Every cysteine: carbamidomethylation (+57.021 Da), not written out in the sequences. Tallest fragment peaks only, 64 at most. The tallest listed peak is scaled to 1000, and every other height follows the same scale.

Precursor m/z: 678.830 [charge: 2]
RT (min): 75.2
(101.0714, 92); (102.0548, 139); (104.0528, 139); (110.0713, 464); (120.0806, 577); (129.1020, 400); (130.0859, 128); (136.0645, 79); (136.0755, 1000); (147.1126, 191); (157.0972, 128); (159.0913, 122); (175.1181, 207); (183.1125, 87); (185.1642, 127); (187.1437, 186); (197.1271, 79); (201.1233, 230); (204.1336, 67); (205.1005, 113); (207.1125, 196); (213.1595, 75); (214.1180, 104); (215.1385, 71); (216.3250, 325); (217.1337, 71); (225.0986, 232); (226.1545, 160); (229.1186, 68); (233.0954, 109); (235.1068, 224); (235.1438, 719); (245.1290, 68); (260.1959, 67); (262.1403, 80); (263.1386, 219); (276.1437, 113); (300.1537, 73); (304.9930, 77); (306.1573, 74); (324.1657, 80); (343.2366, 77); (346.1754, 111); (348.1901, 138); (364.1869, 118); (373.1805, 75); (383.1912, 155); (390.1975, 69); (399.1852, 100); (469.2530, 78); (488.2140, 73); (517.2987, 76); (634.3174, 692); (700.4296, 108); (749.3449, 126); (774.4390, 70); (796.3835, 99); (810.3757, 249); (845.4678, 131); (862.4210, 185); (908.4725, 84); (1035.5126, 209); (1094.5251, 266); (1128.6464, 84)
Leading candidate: YVTMLDPFQDK
Confidence: 99%
Other candidates: none in contention
PTMs: none | Calculated monoisotopic mass: 1355.6431 Da | Matched intensity: 53% | Bonds covered: 8 of 10 | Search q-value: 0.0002 | Stretches of unproven order: Y1-V2, P7-F8
Labelled peaks: {"Q immonium": 101.0714, "M immonium": 104.0528, "F immonium": 120.0806, "y1-H2O+": 129.1020, "y1-NH3+": 130.0859, "Y immonium": 136.0755, "y1+": 147.1126, "VT-H2O internal": 183.1125, "VT internal": 201.1233, "TM-CO internal": 205.1005, "LD internal": 229.1186, "TM internal": 233.0954, "a2+": 235.1438, "b2-H2O+": 245.1290, "y2+": 262.1403, "b2+": 263.1386, "b3-H2O+": 346.1754, "b3+": 364.1869, "y3+": 390.1975, "DPFQ internal": 488.2140, "y5+": 634.3174, "y6+": 749.3449, "y7+": 862.4210, "y9+": 1094.5251}

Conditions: Protein digestion was performed with trypsin. Data were collected with HCD fragmentation on Q Exactive HF-X.